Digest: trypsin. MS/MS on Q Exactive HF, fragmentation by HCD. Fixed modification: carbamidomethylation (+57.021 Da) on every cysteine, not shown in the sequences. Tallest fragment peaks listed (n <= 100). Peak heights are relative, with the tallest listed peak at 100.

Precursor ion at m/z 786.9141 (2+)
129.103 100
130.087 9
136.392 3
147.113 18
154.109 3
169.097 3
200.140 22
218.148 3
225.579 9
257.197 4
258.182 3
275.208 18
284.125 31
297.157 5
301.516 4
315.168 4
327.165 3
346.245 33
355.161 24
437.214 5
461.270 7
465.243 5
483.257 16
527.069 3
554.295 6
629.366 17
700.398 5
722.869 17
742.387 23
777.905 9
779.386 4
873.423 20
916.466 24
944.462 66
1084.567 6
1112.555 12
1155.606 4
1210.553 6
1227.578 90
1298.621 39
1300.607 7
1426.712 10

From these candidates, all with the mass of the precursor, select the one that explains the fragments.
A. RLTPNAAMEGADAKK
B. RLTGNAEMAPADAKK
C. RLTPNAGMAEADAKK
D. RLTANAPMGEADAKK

RLTGNAEMAPADAKK, candidate B.

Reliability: confident, 99%
Peak assignments: 147.113 y1, 275.208 y2, 346.245 y3, 461.270 y4, 629.366 y6, 700.398 y7, 742.387 b7, 873.423 b8, 437.214 b8++, 944.462 b9, 1112.555 b11, 1227.578 b12, 1298.621 b13, 1426.712 b14, 129.103 y1-H2O, 130.087 y1-NH3, 257.197 y2-H2O, 258.182 y2-NH3, 1210.553 b12-NH3, 916.466 a9, 777.905 precursor-H2O++, 169.097 AP internal, 200.140 AK internal, 284.125 PAD internal, 315.168 DAK internal, 355.161 APAD internal, 483.257 PADAK internal